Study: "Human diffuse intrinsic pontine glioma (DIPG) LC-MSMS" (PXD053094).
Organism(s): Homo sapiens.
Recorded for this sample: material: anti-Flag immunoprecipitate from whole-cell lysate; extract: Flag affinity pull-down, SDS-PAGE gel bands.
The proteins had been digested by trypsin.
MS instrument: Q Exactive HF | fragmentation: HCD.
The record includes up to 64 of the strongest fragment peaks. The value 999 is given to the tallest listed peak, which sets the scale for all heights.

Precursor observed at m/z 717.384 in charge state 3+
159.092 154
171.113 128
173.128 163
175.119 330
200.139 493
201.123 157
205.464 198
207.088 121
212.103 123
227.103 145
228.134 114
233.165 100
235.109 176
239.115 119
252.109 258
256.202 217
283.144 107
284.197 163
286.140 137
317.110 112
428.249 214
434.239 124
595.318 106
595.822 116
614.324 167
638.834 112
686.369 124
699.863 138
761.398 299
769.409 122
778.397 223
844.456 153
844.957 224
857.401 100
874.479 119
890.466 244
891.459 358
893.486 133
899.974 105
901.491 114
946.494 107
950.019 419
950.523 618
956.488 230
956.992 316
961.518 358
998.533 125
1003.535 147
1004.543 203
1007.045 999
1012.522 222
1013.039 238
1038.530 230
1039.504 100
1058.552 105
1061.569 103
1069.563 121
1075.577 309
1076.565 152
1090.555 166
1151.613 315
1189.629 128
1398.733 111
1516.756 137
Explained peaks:
y1	175.119
y4	614.324
y5	761.398
y6	874.479
y8	1090.555
y12	1516.756
y14++	893.486
y15++	950.019
y16++	1007.045
b2	252.109
b8	961.518
b10	1189.629
b10++	595.318
b11++	638.834
y3-NH3	434.239
y16-NH3++	998.533
b12-H2O++	686.369
precursor++	1075.577
b10++ isotope	595.822
y15++ isotope	950.523
Likeliest peptide: HNLLRPETVESLFYLYR (99%)
Molecular formula: C100H152N26O27
Calculated monoisotopic mass: 2149.1320 Da
Precursor neutral mass: 2149.130 Da